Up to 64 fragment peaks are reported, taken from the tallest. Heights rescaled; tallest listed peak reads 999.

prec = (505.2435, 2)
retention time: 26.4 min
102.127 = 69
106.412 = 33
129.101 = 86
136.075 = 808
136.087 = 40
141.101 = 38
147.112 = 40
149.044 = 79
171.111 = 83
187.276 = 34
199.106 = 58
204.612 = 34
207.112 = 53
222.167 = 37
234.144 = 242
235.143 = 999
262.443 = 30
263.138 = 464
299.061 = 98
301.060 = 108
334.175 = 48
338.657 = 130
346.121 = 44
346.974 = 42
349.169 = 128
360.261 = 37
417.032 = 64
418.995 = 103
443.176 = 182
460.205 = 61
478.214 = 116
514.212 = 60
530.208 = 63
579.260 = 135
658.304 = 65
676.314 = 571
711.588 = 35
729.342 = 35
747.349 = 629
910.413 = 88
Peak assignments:
* 129.101 = y1-H2O
* 136.075 = Imm-Y
* 147.112 = y1
* 171.111 = internal PT-CO
* 199.106 = internal PT
* 234.144 = y2
* 235.143 = a2
* 263.138 = b2
* 334.175 = b3
* 338.657 = y6^2+
* 346.121 = internal TED
* 349.169 = y3
* 443.176 = internal PTED
* 460.205 = y4-H2O
* 478.214 = y4
* 530.208 = internal PTEDS
* 579.260 = y5
* 658.304 = y6-H2O
* 676.314 = y6
* 729.342 = y7-H2O
* 747.349 = y7
* 910.413 = y8
Likeliest peptide: VYAPTEDSK (firm)
Elemental formula: C44H68N10O17
Monoisotopic mass: 1008.4764 Da
Matched intensity: 84%
Bond coverage: 8 of 8

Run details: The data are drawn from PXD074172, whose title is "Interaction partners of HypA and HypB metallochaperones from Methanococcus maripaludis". The analysed material came from Methanococcus maripaludis. Protease used: trypsin. MS used: Orbitrap Fusion Lumos.